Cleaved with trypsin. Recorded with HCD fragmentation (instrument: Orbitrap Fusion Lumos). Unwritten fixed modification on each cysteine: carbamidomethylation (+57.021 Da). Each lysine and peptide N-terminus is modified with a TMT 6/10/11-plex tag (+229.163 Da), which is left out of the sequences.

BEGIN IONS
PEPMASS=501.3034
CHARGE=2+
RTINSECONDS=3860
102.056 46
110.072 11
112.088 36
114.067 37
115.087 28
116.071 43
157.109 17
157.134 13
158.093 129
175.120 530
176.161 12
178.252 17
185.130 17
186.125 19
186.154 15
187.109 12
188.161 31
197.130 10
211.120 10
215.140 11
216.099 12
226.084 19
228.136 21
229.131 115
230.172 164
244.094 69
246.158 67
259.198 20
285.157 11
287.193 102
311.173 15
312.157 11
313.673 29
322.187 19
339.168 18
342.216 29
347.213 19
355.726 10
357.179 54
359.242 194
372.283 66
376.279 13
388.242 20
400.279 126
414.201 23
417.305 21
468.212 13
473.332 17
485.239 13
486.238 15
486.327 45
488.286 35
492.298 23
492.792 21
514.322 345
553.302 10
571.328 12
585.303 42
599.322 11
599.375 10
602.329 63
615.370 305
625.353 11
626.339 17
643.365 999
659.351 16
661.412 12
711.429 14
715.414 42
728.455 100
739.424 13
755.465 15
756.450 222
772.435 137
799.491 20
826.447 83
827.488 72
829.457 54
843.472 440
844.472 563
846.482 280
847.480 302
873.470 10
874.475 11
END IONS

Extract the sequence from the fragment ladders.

With m/z 501.3034 and charge 2+, the precursor has a neutral mass of 1000.592 Da.

y series from the C-terminal end, starting value H2O + H+ (19.018):
y1 175.120: +156.102 = R
y2 246.158: +71.038 = A
y3 359.242: +113.084 = L/I
y4 488.286: +129.044 = E
y5 602.329: +114.043 = N
y6 715.414: +113.085 = L/I
The whole peptide (MH+) lies 286.19 above the last y ion, matching G with the terminal +229.16

The b series goes from the N-terminus, and its starting value is a proton (1.007):
b1 287.193: +286.186 = G with the terminal +229.16
b2 400.279: +113.086 = L/I
b3 514.322: +114.043 = N
b4 643.365: +129.043 = E
b5 756.450: +113.085 = L/I
b6 827.488: +71.038 = A
From the last b ion to the whole peptide (MH+ - H2O): 156.10 = R

Answer: the peptide is GLNEIAR, with calculated mass 1000.587 Da. Telling L from I takes more than these masses.

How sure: 99%
What each peak is: 643.37 b4+, 175.12 y1+, 514.32 b3+, 615.37 a4+, 756.45 b5+, 359.24 y3+, 230.17 whole tag, 158.09 y1-NH3+, 400.28 b2+, 229.13 y2-NH3+, 287.19 b1+, 728.46 a5+, 827.49 b6+, 244.09 int NE, 246.16 y2+, 372.28 a2+, 602.33 y5+, 357.18 int LNE, 102.06 Imm-E, 486.33 a3+, 585.30 y5-NH3+, 715.41 y6+, 112.09 Imm-R-NH3, 488.29 y4+, 342.22 y3-NH3+, 492.30 p-H2O++, 492.79 p-NH3++, 228.14 int LN, 259.20 a1+, 799.49 a6+, 226.08 int NE-H2O, 339.17 int LNE-H2O, 185.13 int IA, 626.34 b4-NH3+, 157.11 y1-H2O+, 157.13 int IA-CO, 739.42 b5-NH3+, 216.10 int NE-CO, 625.35 b4-H2O+